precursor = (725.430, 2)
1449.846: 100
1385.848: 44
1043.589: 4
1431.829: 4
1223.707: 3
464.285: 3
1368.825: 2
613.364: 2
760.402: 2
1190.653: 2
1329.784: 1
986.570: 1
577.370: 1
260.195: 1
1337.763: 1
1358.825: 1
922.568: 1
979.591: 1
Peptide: RTILEM[Oxidation]ILGFLK
ID confidence: 0.90
Formula: C67H116N16O17S
Calculated monoisotopic mass: 1448.8425 Da
Cleavages seen: 6 of 11
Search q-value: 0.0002
Observed mass: 1448.845 Da
Order not shown by the fragments: R1-E5, L11-K12
Annotation:
ion	m/z
y2	260.195
y4	464.285
y5	577.370
b5	613.364
b6	760.402
b8-64	922.568
b9-64	979.591
b8	986.570
b9	1043.589
b10	1190.653
parent	1449.846

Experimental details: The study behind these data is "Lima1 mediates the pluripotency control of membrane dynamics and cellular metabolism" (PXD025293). Species of origin: Mus musculus. Experimental condition: treatment: proximity-dependent biotinylation of Lima1 interactors; extract: anti-biotin antibody enrichment of biotinylated peptides. Enzyme: trypsin. Mass spectrometer used: timsTOF Pro. The peak lists were processed by MaxQuant, which moves fragments of known charge to their 1+ m/z.